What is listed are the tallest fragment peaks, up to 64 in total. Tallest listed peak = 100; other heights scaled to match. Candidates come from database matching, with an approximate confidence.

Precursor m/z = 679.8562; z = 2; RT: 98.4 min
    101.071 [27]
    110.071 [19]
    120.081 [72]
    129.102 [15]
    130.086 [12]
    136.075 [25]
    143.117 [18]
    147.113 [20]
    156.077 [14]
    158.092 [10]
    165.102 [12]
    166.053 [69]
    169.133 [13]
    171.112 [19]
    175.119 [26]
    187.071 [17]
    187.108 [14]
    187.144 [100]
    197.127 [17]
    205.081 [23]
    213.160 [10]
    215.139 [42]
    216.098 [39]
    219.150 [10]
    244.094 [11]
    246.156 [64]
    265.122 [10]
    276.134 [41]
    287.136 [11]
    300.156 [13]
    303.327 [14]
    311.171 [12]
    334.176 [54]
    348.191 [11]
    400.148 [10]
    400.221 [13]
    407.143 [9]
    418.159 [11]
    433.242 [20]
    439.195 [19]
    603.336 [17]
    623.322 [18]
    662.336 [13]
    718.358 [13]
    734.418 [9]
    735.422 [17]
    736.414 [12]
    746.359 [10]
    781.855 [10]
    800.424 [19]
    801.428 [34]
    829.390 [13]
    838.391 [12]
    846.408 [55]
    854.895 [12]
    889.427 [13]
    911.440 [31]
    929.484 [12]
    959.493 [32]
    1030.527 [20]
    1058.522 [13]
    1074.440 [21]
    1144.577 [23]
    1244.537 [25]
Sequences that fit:
  LTNAIQDWIER	99%
Formula: C60H95N17O19
Calculated mass: 1357.6990 Da
Precursor error: -0.9 ppm
Share of listed intensity explained: 32%
Cleavages seen: 8 of 10
Neutral mass: 1357.698 Da
Termini: one end was not made by the enzyme
Peak assignments:
imm(Q): 101.071
y1-NH3: 158.092
y1: 175.119
a2: 187.144
b2-H2O: 197.127
b2: 215.139
y2-NH3: 287.136
b3-H2O: 311.171
b4: 400.221
y4: 603.336
y10 2+: 623.322
y5: 718.358
y6-NH3: 829.390
y6: 846.408
y7: 959.493
y8: 1030.527
y9: 1144.577

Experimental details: Peptides were produced with trypsin as the protease. For these spectra the fragmentation method was HCD.